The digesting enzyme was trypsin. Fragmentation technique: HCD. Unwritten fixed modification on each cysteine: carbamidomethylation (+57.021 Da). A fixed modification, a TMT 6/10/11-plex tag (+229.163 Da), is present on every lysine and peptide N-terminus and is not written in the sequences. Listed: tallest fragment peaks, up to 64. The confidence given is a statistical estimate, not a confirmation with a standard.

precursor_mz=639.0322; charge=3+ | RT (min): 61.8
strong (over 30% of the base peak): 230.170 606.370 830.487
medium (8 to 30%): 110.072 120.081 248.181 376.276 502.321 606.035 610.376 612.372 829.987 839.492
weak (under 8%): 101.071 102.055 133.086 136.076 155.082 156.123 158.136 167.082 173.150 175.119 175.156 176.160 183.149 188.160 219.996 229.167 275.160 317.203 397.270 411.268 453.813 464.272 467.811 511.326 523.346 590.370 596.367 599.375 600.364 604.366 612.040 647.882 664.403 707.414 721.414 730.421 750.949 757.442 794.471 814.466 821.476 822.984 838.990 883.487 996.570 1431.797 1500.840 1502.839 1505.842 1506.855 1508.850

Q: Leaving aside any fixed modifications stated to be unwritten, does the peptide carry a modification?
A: Yes, it has phosphorylation on S5.

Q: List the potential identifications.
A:
  SFKLS(ph)GFSFK (99%)

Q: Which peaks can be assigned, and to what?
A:
y1 376.28
y2 523.35
y3 610.38
y4 757.44
y5 814.47
b1 317.20
b2 464.27
b3²⁺ 411.27
b4²⁺ 467.81
y6-H3PO4 883.49
y7-H3PO4 996.57
y9-H3PO4²⁺ 750.95
b5-H3PO4²⁺ 502.32
b7-H3PO4²⁺ 604.37
b8-H3PO4²⁺ 647.88
b9-H3PO4²⁺ 721.41
precursor-H3PO4³⁺ 606.37
imm. F 120.08
cleaved tag 230.17

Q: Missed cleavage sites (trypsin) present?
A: The enzyme failed to cut after K3, giving a count of 1.